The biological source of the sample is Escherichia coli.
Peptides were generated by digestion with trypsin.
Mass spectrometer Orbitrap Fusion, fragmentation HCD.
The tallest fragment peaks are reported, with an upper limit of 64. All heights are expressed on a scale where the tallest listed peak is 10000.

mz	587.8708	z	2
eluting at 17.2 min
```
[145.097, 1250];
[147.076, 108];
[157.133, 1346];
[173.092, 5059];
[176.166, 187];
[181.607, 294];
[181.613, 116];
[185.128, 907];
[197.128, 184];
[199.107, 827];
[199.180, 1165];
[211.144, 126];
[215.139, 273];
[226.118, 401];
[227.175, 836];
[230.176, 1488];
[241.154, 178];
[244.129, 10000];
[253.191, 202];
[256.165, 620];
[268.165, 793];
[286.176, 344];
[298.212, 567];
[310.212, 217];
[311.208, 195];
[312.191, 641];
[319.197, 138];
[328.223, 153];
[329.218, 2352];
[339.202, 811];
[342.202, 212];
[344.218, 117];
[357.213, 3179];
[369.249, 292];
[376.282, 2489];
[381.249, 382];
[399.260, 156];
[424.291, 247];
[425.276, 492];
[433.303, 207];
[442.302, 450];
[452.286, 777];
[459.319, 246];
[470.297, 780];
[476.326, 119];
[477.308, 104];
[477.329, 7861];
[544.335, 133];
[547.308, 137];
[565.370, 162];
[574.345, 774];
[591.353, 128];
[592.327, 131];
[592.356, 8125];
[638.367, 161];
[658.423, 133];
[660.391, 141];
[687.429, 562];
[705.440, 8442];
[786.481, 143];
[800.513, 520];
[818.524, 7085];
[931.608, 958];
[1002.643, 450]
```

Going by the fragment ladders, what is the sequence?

Precursor m/z 587.8708, charge 2+, neutral mass 1173.727 Da.

y ions in order from the C-terminus, measured from water plus a proton (19.018):
y1 376.282: +357.264 = K(+229.16)
y2 477.329: +101.047 = T
y3 592.356: +115.027 = D
y4 705.440: +113.084 = L/I
y5 818.524: +113.084 = L/I
y6 931.608: +113.084 = L/I
y7 1002.643: +71.035 = A
MH+ exceeds the last y ion by 172.09, corresponding to a gap (could be A + T, in either order)

b series, reading in from the N-terminus, initial value a proton (1.007):
b2 173.092: +172.085 = a gap (could be A + T, in either order)
b3 244.129: +71.037 = A
b4 357.213: +113.084 = L/I
b5 470.297: +113.084 = L/I

Putting the steps together: {172.085}ALLLDTK(+229.16). This is not a full sequence. Leu and Ile weigh the same, so both are written L.

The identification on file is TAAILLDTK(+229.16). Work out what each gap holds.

The gap of 172.085 is TA, calculated 172.085.
The peptide's calculated mass is 1173.717 Da.

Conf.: 99%
Peak assignments:
376.282 y1
477.329 y2
592.356 y3
705.440 y4
818.524 y5
931.608 y6
1002.643 y7
173.092 b2
244.129 b3
357.213 b4
470.297 b5
459.319 y2-H2O
574.345 y3-H2O
687.429 y4-H2O
344.218 y4-H2O^2
800.513 y5-H2O
226.118 b3-H2O
339.202 b4-H2O
452.286 b5-H2O
565.370 b6-H2O
145.097 a2
329.218 a4
442.302 a5
157.133 internal-AI-CO
185.128 internal-AI
199.180 internal-IL-CO
227.175 internal-IL
256.165 internal-AAI
298.212 internal-AIL
342.202 internal-LLD
369.249 internal-AAIL